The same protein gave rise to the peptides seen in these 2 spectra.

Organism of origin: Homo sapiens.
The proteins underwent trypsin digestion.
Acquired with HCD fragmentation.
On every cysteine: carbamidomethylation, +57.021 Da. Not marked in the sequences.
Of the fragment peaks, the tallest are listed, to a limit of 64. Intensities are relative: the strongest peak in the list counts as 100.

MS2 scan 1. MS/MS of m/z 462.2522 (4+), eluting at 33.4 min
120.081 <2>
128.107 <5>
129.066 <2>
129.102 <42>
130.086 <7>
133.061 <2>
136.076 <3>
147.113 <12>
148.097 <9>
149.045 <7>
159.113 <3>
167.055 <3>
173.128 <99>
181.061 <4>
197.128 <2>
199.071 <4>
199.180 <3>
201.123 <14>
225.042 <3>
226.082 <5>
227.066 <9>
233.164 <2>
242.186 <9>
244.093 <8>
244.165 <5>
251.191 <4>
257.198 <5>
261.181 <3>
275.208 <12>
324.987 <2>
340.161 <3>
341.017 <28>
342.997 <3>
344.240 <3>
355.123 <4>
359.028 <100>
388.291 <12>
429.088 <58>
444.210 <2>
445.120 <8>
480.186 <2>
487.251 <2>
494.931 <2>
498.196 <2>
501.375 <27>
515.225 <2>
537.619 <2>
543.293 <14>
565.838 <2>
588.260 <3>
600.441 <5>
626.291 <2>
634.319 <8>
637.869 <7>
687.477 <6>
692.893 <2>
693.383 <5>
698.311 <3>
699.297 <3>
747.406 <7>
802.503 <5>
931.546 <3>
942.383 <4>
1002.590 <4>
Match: SLQDQGSKAEDSVLLKK
Posterior probability: 99%
Peak identities:
  147.113 y1
  275.208 y2
  388.291 y3
  501.375 y4
  251.191 y4 2+
  600.441 y5
  687.477 y6
  344.240 y6 2+
  802.503 y7
  931.546 y8
  1002.590 y9
  565.838 y10 2+
  637.869 y12 2+
  201.123 b2
  444.210 b4
  129.102 y1-H2O
  130.086 y1-NH3
  257.198 y2-H2O
  692.893 y13-H2O 2+
  693.383 y13-NH3 2+
  698.311 b7-H2O
  699.297 b7-NH3
  173.128 a2

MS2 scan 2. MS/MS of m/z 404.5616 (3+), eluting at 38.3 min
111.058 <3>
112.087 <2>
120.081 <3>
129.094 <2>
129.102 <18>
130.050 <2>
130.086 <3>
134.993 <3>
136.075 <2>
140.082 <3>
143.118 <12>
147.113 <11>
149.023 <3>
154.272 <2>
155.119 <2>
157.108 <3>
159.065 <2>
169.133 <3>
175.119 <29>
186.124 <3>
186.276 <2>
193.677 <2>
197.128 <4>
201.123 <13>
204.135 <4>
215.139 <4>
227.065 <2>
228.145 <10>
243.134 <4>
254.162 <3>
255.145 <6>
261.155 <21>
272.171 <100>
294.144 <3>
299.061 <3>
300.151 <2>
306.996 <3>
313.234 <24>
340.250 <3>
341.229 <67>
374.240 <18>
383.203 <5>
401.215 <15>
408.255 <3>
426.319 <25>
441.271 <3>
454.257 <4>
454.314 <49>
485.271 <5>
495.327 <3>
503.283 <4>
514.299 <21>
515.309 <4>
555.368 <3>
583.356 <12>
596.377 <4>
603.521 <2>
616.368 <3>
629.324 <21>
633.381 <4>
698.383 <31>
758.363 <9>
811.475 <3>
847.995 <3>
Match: RAIIEDLEPR
Posterior probability: 99%
Peak identities:
  175.119 y1
  272.171 y2
  401.215 y3
  514.299 y4
  629.324 y5
  758.363 y6
  228.145 b2
  341.229 b3
  454.314 b4
  583.356 b5
  698.383 b6
  811.475 b7
  157.108 y1-H2O
  254.162 y2-H2O
  255.145 y2-NH3
  383.203 y3-H2O
  313.234 a3
  426.319 a4
  215.139 internal IE-CO
  243.134 internal IE
  112.087 R-NH3 immonium

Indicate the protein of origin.
Protein Hook homolog 3 (HOOK3, Q86VS8).

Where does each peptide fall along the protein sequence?
SLQDQGSKAEDSVLLKK (530-546), RAIIEDLEPR (566-575).

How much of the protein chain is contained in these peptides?
The coverage comes to 27 of 718 residues, or 4%.